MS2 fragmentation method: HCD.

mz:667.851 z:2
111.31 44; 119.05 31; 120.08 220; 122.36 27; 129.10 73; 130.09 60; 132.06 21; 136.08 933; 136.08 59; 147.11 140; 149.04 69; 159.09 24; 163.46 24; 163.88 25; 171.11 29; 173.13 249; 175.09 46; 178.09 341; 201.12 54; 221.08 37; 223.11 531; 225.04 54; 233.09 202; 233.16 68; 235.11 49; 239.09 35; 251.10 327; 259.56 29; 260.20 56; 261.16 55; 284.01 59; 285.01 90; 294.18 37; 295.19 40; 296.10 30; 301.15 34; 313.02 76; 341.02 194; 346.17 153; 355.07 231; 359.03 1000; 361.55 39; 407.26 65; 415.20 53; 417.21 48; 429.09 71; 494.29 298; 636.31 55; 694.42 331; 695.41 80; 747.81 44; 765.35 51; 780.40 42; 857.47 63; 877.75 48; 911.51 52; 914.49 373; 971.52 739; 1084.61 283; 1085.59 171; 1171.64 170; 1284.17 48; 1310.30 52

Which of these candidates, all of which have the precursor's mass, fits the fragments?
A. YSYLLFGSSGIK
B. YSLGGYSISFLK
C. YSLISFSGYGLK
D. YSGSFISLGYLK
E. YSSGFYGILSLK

Answer: B

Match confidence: 0.99
Annotation: 147.11: y1, 260.20: y2, 407.26: y3, 494.29: y4, 694.42: y6, 857.47: y7, 914.49: y8, 971.52: y9, 1084.61: y10, 1171.64: y11, 251.10: b2, 129.10: y1-H2O, 130.09: y1-NH3, 233.09: b2-H2O, 346.17: b3-H2O, 223.11: a2, 171.11: int. LG, 173.13: int. SL-CO, 201.12: int. SL, 233.16: int. FL-CO, 235.11: int. SF, 261.16: int. FL, 120.08: imm F, 136.08: imm Y